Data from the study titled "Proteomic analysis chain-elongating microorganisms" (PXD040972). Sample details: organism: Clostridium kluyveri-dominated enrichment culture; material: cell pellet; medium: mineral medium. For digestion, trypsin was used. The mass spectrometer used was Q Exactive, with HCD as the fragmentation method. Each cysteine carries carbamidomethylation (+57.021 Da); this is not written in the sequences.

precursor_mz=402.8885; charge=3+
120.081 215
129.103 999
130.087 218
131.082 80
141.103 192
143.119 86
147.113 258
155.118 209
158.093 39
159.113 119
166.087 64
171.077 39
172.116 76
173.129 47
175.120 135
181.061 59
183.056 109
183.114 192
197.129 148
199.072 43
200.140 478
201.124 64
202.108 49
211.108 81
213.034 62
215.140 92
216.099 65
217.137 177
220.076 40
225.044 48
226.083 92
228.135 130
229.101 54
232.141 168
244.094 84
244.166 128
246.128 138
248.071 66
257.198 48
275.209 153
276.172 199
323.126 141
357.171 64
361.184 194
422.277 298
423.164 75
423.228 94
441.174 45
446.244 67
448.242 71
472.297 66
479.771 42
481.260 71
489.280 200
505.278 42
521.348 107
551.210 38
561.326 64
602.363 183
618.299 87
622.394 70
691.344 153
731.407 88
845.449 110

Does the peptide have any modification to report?
No.

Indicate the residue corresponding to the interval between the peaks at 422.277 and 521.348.
Observed 99.071, residue mass 99.068, matched to valine (V).

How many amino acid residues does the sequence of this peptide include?
10 amino acid residues.

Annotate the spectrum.
147.113 [y_1] | 275.209 [y_2] | 422.277 [y_3] | 521.348 [y_4] | 622.394 [y_5] | 228.135 [b_2] | 129.103 [y_1-H2O] | 130.087 [y_1-NH3] | 257.198 [y_2-H2O] | 481.260 [y_8-H2O++] | 211.108 [b_2-NH3] | 200.140 [a_2] | 120.081 [immonium F]

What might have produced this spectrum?
NIENNTVFKK
Confidence in the match: 99%
Could also be: nothing close

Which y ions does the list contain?
y1, y2, y3, y4 and y5.

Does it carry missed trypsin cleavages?
n = 1; after K9.

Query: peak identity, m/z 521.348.
m/z 521.348 is identified as y_4, representing the last 4 residues (VFKK), charge 1+.

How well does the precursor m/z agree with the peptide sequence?
Theoretical m/z = 402.8874, thus error = +2.7 ppm.